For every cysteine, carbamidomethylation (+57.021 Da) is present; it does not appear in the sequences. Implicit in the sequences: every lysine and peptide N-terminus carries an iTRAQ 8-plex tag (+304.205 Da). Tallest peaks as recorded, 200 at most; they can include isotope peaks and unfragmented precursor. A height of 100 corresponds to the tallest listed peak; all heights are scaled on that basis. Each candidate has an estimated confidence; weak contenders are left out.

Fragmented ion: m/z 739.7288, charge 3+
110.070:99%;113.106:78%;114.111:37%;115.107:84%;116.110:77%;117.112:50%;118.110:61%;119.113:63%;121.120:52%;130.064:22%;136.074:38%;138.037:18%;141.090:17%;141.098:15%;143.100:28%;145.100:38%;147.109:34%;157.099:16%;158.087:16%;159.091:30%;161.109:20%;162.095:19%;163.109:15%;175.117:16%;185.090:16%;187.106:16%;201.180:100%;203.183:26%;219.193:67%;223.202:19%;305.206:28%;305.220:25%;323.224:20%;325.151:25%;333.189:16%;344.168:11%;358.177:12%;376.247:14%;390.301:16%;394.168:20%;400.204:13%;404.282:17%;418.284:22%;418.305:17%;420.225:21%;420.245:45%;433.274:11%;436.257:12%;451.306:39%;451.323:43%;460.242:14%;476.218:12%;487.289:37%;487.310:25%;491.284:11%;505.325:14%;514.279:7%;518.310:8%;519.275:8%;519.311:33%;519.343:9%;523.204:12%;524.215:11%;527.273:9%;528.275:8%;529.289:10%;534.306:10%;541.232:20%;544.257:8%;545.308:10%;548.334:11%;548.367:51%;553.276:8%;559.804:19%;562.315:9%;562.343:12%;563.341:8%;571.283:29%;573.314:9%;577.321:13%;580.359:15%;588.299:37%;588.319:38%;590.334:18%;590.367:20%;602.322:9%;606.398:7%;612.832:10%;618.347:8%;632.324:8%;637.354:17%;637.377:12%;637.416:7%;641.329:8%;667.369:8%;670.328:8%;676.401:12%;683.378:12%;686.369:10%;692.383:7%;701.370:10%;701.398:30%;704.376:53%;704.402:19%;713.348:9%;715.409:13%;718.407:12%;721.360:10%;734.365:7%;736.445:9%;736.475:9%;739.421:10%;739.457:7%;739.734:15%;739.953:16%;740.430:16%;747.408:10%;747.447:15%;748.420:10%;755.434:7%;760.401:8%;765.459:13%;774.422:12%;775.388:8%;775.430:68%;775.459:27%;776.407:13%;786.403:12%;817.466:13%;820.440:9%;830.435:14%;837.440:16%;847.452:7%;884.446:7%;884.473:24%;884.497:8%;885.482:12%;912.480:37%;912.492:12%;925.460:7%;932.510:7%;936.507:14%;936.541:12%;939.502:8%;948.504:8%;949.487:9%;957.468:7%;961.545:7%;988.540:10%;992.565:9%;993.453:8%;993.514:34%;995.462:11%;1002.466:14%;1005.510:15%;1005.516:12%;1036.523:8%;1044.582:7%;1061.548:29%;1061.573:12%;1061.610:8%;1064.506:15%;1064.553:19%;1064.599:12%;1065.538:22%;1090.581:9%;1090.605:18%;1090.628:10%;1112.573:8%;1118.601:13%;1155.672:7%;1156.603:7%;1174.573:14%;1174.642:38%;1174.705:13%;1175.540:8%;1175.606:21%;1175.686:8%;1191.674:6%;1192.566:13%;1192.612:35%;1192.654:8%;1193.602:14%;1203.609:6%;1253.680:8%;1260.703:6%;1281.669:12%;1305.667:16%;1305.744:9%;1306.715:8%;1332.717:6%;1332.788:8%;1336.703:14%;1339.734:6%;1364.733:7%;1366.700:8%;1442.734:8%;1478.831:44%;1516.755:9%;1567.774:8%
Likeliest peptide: DVANAHIQAYEIPSATGR
Estimated probability: 90%
Elemental formula: C89[13C]7H153N28[15N]O31; Bonds covered: 14 of 17; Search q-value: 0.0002; Protein: NAD-dependent epimerase/dehydratase domain-containing protein (Ahy_A03g013818, A0A445DW92); Position in protein: 232-249; Order taken from the database: P13-A15, T16-G17
Fragment ions: 110.070 -> imm(H) | 113.106 -> tag reporter | 114.111 -> tag reporter | 115.107 -> tag reporter | 116.110 -> tag reporter | 117.112 -> tag reporter | 118.110 -> tag reporter | 119.113 -> tag reporter | 121.120 -> tag reporter | 136.074 -> imm(Y) | 175.117 -> y1 | 333.189 -> y3 | 420.245 -> b1 | 519.311 -> b2 | 562.343 -> a3 | 571.283 -> y6-17 | 577.321 -> b8^2+ | 588.299 -> y11-17^2+ | 588.319 -> y6 | 590.334 -> b3 | 612.832 -> b9^2+ | 676.401 -> a4 | 683.378 -> y7-18 | 686.369 -> b4-18 | 701.398 -> y7 | 704.376 -> b4 | 775.430 -> b5 | 830.435 -> y8 | 884.497 -> a6 | 912.480 -> b6 | 993.514 -> y9 | 1064.553 -> y10 | 1174.573 -> y11-18 | 1192.612 -> y11 | 1305.667 -> y12 | 1442.734 -> y13 | 1516.755 -> b11

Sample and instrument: Sample source (organism): Arachis hypogaea. Experimental condition: run type: fraction series; material: shell; extract: high-pH reversed-phase peptide fraction; itraq channels: mixed treatment conditions. Cleavage enzyme: trypsin. MS instrument: TripleTOF 5600.